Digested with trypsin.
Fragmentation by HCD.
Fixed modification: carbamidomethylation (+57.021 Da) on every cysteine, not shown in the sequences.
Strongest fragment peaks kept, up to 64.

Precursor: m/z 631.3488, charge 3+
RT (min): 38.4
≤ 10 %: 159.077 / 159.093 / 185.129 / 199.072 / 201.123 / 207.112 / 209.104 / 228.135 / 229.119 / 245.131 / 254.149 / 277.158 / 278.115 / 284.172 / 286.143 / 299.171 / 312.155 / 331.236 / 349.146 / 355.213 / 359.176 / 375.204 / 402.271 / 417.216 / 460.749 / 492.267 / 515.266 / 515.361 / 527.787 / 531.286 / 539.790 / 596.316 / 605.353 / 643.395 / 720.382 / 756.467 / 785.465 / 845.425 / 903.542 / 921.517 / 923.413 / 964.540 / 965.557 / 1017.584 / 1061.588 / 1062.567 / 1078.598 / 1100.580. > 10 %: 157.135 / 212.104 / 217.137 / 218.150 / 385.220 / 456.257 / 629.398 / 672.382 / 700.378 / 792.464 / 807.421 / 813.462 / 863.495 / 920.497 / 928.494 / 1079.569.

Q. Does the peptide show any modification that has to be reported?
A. No, none to report.

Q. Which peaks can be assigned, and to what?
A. {"y2 +AK": 218.15, "y3 +L": 331.24, "y4 +A": 402.27, "y5 +L": 515.36, "y6 +N": 629.40, "y7 +Y": 792.46, "y8 +A": 863.50, "y9 +T": 964.54, "y10 +D": 1079.57, "b3 +RLD": 385.22, "b4 +A": 456.26, "b5 2+ +P": 277.16, "b6 +F": 700.38, "b7 +I": 813.46, "b8 +D": 928.49, "b9 2+ +T": 515.27, "b10 +A": 1100.58, "y2-NH3": 201.12, "y10-H2O 2+": 531.29, "a6": 672.38, "a7": 785.47, "LA-CO internal": 157.14, "LA internal": 185.13, "NL internal": 228.14, "LD internal": 229.12, "PF internal": 245.13, "YN internal": 278.12, "NLA internal": 299.17}

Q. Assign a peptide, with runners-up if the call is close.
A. RLDAPFIDTAYNLALAK
Confidence: 99%
Other contenders: n/a

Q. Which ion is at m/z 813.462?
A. m/z: 813.462 | Ion: b7 | Description: the first 7 residues (RLDAPFI), charge 1+

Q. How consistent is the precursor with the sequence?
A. The calculated m/z is 631.3474, so the error is +2.2 ppm.

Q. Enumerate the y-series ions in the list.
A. y2, y3, y4, y5, y6, y7, y8, y9 and y10.